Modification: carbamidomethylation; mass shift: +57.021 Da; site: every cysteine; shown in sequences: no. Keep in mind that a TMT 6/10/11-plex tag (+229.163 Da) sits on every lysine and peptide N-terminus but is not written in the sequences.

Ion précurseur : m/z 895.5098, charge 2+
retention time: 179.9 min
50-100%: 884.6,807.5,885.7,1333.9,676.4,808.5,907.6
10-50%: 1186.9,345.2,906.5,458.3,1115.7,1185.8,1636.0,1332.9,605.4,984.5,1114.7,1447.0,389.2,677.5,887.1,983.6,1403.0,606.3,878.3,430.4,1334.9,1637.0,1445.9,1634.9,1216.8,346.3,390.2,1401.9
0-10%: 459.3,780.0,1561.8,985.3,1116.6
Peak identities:
mz,ion
389.2,y3 +LTR
884.6,y8
983.6,y9 +V
1114.7,y10 +M
1185.8,y11 +A
1332.9,y12 +F
1445.9,y13 +I
345.2,b1 +D
458.3,b2 +I
605.4,b3 +F
676.4,b4 +A
807.5,b5 +M
906.5,b6 +V
1401.9,b11
430.4,a2
459.3,b2 13C
677.5,b4 13C
Peptide call: DIFAMVPLVADLTR - 99%
Precursor mass error: +2.2 ppm
Intensity explained: 50%
Bond coverage: 7 of 13
Protein's organism: Paratrimastix pyriformis
Observed mass: 1789.005 Da
Order not fixed by the main ion series: P7-D11, L12-R14

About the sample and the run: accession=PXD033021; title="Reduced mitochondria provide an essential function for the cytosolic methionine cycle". The sample originates from Paratrimastix pyriformis. Experimental condition: material: cells; tmt channels: differential centrifugation subcellular fractions (LOPIT). The enzyme used for digestion was trypsin. The instrument was Orbitrap Fusion, and the fragmentation method was CID. Fragment m/z values are accurate only to about 0.5.